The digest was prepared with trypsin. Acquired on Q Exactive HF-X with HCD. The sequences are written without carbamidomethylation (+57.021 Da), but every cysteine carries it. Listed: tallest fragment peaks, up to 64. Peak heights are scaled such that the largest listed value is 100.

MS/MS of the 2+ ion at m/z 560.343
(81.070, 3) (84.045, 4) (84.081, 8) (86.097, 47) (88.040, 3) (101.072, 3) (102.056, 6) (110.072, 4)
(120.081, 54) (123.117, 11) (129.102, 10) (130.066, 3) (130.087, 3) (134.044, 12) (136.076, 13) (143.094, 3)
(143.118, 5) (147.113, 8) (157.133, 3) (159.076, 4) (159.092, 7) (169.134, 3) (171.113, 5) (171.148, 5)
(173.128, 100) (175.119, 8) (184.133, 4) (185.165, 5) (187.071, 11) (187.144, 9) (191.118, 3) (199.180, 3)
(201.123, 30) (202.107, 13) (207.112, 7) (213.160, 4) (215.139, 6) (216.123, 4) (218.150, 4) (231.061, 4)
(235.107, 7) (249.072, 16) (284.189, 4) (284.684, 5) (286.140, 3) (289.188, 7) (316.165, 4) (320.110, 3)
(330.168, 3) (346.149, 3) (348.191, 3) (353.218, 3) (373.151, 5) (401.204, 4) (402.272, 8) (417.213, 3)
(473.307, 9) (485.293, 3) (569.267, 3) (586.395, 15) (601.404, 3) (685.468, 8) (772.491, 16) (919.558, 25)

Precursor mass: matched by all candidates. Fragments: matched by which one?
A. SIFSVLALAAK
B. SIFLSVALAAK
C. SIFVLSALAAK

SIFSVLALAAK, listed as A. Per candidate, the matched b and y ions number 11 for A, 9 for B and 9 for C.

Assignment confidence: 0.99
Peak identities:
m/z 147.113: y_1 +K
m/z 218.150: y_2 +A
m/z 289.188: y_3 +A
m/z 402.272: y_4 +L
m/z 473.307: y_5 +A
m/z 586.395: y_6 +L
m/z 685.468: y_7 +V
m/z 772.491: y_8 +S
m/z 919.558: y_9 +F
m/z 201.123: b_2 +SI
m/z 348.191: b_3 +F
m/z 129.102: y_1-H2O
m/z 130.087: y_1-NH3
m/z 417.213: b_4-H2O
m/z 173.128: a_2
m/z 185.165: int VL-CO
m/z 207.112: int FS-CO
m/z 213.160: int VL
m/z 235.107: int FS
m/z 84.081: immonium K-NH3
m/z 86.097: immonium L/I
m/z 120.081: immonium F